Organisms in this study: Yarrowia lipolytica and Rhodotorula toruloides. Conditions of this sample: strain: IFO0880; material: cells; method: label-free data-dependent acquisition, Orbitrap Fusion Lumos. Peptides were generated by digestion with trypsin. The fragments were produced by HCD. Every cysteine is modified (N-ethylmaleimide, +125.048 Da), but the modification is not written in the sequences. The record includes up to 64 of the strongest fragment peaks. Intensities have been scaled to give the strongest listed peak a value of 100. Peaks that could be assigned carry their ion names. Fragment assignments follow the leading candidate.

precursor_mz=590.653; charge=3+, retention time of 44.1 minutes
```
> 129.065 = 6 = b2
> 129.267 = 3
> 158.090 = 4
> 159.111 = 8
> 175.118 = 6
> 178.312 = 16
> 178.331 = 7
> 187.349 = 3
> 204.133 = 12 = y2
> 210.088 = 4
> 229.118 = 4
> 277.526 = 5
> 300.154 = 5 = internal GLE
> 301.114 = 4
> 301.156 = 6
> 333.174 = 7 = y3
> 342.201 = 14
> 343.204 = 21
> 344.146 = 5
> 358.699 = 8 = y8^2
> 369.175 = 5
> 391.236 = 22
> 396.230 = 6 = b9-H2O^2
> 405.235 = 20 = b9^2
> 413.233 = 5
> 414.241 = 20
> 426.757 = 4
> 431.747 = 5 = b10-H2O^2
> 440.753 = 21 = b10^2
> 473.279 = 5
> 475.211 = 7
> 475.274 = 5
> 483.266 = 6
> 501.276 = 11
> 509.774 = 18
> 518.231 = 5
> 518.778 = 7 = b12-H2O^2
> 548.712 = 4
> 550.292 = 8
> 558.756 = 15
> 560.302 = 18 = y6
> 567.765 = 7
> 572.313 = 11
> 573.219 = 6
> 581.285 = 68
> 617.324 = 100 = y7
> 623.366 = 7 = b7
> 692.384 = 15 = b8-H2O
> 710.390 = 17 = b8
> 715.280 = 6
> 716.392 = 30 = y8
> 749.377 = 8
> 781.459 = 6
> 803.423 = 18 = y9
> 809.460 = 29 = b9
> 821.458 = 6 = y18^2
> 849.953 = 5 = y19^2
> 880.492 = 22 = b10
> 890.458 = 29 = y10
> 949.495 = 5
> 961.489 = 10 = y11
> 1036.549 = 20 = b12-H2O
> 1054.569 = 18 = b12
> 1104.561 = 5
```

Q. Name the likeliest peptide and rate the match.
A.
1) AGAGRPISVASSVGGGLEGK, probability 99%